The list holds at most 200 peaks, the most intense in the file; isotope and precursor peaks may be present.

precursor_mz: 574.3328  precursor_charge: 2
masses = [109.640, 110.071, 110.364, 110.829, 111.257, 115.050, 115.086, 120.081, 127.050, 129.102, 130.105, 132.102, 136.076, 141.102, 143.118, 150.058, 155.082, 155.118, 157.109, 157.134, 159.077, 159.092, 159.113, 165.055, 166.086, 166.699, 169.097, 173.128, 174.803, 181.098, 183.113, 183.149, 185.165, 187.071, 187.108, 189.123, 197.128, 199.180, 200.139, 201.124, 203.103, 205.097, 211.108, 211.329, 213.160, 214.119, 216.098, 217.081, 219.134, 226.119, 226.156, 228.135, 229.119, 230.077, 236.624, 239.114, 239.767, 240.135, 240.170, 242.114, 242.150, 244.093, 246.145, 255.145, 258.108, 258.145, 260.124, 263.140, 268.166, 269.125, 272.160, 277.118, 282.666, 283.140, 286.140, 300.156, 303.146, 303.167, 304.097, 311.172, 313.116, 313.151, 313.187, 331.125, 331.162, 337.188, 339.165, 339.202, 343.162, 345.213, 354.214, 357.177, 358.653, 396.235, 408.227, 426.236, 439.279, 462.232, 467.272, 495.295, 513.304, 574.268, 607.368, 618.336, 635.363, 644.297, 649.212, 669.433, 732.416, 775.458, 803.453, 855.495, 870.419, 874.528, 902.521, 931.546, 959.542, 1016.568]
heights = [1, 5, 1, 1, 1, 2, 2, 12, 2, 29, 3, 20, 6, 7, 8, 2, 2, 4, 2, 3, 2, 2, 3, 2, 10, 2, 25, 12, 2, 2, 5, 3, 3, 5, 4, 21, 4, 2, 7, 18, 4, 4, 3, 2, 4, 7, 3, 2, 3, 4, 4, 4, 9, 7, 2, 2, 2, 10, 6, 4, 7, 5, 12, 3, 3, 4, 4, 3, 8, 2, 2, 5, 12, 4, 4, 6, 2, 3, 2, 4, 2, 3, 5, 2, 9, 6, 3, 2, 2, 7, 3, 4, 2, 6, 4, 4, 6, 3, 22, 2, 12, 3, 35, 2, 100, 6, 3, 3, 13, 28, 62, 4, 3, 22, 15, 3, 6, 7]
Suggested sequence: RAPAAPAPAVGGL, secure
Mods: none; Chemical formula: C51H86N16O14; Calculated mass: 1146.6509 Da; Explained intensity: 54%; Backbone bonds with an ion: 9 of 12; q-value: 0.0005
Peaks accounted for: y1 (132.102), y2 (189.123), int(VGG) (214.119), y3-H2O (228.135), int(APA) (240.135), y3 (246.145), int(PAV) (268.166), b6^2 (282.666), int(APAA) (311.172), int(PAAP) (337.188), int(APAV) (339.202), y4 (345.213), b4 (396.235), int(PAAPA) (408.227), a5 (439.279), b5 (467.272), y6 (513.304), a7 (607.368), b7-NH3 (618.336), b7 (635.363), b8 (732.416), a9 (775.458), b9 (803.453), a10 (874.528), b10 (902.521), a11 (931.546), b11 (959.542), b12 (1016.568)

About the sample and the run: The biological source of the sample is Caenorhabditis elegans. Sample details: strain: syp-4::ha(ie29); gfp::cosa-1(meIs8); genotype: HA-tagged SYP-4, GFP-tagged COSA-1; material: meiotic nuclei from germline; time: young adult (48 hours after L1); medium: peptone-enriched nematode growth medium with E. coli OP50; treatment: bait: anti-HA antibody (SYP-4::HA); extract: anti-HA immunoprecipitation, in-gel digestion. Proteins were digested with chymotrypsin.